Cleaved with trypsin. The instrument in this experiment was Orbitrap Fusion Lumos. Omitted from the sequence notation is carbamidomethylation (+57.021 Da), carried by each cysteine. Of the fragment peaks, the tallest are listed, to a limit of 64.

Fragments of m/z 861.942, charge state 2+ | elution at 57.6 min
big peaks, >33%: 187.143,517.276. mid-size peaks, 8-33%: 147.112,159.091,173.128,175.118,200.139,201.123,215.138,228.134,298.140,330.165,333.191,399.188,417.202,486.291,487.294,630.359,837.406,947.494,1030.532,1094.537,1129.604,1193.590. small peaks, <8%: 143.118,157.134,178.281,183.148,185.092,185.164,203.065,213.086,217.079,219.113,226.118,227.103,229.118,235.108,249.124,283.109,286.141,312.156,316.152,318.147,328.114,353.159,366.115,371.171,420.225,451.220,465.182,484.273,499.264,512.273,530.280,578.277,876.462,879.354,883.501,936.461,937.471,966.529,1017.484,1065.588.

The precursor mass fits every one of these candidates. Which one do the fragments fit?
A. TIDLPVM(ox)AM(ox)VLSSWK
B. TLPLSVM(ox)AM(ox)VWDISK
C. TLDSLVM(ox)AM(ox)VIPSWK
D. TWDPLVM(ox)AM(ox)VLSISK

Which one? C, TLDSLVM(ox)AM(ox)VIPSWK. Ion matches (b and y): 6 for A, 2 for B, 13 for C and 1 for D.

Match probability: 99%
Explained peaks: {"y1": 147.11, "y2": 333.19, "y3": 420.23, "y4": 517.28, "y5": 630.36, "y7": 876.46, "y8": 947.49, "y9": 1094.54, "y10": 1193.59, "b2": 215.14, "b3": 330.17, "b4": 417.20, "b5": 530.28, "y4-18": 499.26, "y8-64": 883.50, "y9-64": 1030.53, "y10-64": 1129.60, "b3-18": 312.16, "b4-18": 399.19, "b5-18": 512.27, "a2": 187.14, "SL-28 internal": 173.13, "PS internal": 185.09, "SL internal": 201.12, "DS internal": 203.07, "LD internal": 229.12, "VM(ox)A internal": 318.15, "PSW-18 internal": 353.16, "M(ox)AM(ox) internal": 366.12, "PSW internal": 371.17, "VM(ox)AM(ox) internal": 465.18, "immonium W": 159.09}